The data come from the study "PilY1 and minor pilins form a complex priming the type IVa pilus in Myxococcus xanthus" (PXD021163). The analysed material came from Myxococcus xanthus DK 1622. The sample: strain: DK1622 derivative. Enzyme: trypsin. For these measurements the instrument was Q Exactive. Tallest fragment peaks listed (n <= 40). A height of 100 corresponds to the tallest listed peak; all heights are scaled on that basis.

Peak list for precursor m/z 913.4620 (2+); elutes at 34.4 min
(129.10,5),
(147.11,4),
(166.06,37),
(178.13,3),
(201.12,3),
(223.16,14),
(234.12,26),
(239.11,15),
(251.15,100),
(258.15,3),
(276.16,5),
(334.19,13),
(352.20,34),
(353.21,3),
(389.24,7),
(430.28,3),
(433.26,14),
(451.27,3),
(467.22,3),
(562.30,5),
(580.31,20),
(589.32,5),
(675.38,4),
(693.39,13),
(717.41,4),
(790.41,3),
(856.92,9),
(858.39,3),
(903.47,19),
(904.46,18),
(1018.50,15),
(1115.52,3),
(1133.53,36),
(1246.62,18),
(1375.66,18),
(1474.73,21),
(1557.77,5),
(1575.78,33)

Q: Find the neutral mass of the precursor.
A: A neutral mass of 1824.909 Da follows from (m/z − 1.00728) × 2.

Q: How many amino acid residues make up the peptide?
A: A total of 16 residues.

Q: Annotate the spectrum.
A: 251.15 b2, 1133.53 y10, 352.20 b3, 1575.78 y14, 1474.73 y13, 580.31 b5, 903.47 y8, 904.46 precursor-H2O++, 1375.66 y12, 1246.62 y11, 239.11 internal HT, 1018.50 y9, 433.26 b4-H2O, 223.16 a2, 334.19 b3-H2O, 693.39 b6, 856.92 y15++, 389.24 y3, 589.32 y5, 276.16 y2, 1557.77 y14-H2O, 129.10 y1-H2O, 562.30 b5-H2O, 147.11 y1, 717.41 y6, 675.38 b6-H2O, 451.27 b4, 258.15 y2-H2O, 790.41 b7-H2O, 1115.52 y10-H2O, 467.22 internal HTVE, 201.12 internal TV

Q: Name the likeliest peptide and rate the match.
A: {"IHTVELN[+0.9840]DGEKAELEK": "99%"}

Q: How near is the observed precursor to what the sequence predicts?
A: From the calculated m/z, 913.4625, an error of -0.6 ppm follows.

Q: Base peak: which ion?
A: The signal at m/z 251.15 corresponds to b2, namely the first 2 residues (IH), charge 1+.

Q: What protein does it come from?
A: Malate dehydrogenase (mdh, Q6ZZC6), residues 285 to 300.